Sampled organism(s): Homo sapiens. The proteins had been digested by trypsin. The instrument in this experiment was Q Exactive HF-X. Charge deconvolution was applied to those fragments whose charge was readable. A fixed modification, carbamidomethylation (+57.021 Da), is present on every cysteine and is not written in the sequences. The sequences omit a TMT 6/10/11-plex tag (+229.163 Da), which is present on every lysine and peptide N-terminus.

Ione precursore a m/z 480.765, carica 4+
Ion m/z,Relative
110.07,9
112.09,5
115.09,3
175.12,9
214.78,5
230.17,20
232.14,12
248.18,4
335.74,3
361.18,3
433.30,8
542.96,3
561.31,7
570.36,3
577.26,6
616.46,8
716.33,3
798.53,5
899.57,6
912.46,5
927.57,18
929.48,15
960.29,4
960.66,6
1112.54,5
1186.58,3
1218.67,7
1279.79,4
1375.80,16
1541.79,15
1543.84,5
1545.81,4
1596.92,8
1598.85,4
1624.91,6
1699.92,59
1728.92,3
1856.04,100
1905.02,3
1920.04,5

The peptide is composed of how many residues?
Length: 12 residues.

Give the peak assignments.
y1 +R (175.12); y2 +G (232.14); y3 +E (361.18); y5 +SE (577.26); y8 +PVR (929.48); y10 +QE (1186.58); y11 +K (1543.84); y6-NH3 (716.33); y8-NH3 (912.46); b3-CH4SO (798.53); b4-CH4SO (927.57); b7-CH4SO (1279.79); b10-CH4SO (1624.91); b11-NH3 (1728.92); precursor (1920.04); imm. R-NH3 (112.09); cleaved tag (230.17)

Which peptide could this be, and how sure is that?
M[Oxidation]KQEPVRSEEGR, probability 99%

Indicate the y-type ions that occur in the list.
y1, y2, y3, y5, y8, y10 and y11.

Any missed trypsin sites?
Count: 2. Location: after K2 and R7.